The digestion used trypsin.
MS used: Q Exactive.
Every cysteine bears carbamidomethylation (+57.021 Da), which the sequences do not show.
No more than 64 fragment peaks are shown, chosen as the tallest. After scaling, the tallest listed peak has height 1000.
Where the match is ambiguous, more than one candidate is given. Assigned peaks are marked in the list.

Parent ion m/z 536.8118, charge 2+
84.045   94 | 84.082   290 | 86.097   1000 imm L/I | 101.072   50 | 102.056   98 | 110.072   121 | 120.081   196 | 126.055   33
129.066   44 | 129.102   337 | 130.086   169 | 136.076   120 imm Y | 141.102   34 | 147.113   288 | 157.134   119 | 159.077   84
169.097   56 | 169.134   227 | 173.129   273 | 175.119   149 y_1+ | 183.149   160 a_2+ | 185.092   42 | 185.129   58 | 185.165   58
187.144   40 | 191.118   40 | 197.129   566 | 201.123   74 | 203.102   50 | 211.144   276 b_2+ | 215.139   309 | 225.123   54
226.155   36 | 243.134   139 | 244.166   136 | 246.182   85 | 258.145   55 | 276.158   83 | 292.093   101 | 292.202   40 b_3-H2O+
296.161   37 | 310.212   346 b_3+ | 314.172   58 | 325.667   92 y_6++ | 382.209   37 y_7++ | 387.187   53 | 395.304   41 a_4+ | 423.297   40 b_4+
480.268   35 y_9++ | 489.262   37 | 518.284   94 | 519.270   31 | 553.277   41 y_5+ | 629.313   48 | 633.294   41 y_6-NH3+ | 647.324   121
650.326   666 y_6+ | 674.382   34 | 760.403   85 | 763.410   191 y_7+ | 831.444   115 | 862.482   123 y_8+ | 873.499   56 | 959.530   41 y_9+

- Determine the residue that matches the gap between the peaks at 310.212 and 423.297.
  Difference 113.085, in line with leucine or isoleucine (L/I) (residue mass 113.084).

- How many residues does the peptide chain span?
  10 amino acid residues.

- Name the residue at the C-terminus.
  Arginine, i.e. R.

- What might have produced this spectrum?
  * LPVLPAGSYR	99%

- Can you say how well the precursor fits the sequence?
  The error is +1.3 ppm relative to the theoretical m/z of 536.8111.

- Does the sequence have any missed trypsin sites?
  No missed sites.